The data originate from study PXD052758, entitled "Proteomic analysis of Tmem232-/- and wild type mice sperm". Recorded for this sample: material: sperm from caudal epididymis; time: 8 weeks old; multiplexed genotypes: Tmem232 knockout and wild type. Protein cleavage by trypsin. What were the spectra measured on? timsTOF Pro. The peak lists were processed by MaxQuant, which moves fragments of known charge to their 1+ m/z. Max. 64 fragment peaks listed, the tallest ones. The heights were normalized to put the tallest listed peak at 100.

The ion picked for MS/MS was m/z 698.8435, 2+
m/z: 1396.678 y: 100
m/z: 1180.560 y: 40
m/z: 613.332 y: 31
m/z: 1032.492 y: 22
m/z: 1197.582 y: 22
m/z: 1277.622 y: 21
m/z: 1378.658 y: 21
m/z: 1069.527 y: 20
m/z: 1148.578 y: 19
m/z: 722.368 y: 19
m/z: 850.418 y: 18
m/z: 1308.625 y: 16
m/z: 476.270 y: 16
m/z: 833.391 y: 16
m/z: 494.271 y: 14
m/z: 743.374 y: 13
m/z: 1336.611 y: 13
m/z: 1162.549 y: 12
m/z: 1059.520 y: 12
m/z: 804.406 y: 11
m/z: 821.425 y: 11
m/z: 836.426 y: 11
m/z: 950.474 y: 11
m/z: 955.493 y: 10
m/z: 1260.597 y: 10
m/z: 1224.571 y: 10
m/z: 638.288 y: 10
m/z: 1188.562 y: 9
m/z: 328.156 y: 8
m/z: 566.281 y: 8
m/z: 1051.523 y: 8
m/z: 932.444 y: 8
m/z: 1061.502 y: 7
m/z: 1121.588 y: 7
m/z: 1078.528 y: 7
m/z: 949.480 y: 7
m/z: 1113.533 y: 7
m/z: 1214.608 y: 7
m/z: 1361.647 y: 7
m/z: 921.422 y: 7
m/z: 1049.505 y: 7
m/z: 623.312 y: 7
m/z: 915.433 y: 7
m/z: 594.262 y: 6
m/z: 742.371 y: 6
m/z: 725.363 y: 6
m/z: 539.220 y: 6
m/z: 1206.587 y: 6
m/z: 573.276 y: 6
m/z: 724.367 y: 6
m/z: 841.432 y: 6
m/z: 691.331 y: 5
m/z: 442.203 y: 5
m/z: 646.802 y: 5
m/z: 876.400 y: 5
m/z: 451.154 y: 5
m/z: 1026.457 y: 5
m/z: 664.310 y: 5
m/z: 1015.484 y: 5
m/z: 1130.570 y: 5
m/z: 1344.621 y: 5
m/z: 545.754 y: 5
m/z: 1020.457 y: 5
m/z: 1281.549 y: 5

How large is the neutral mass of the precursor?
Taking the proton mass 1.00728 off the m/z and then multiplying by 2 gives 1395.672 Da.

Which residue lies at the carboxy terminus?
T, threonine.

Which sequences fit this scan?
AQQNNVEHKVET - 0.99

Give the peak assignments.
328.156 b3+
442.203 b4+
476.270 y4+
494.271 int. VEHK
539.220 b5-NH3+
566.281 b10-NH3++
613.332 y5+
638.288 b6-NH3+
724.367 y6-H2O+
742.371 y6+
841.432 y7+
921.422 b8+
955.493 y8+
1032.492 b9-NH3+
1049.505 b9+
1051.523 y9-H2O+
1069.527 y9+
1130.570 b10-H2O+
1148.578 b10+
1180.560 y10-NH3+
1197.582 y10+
1260.597 b11-NH3+
1277.622 b11+
1308.625 y11-NH3+
1396.678 prec+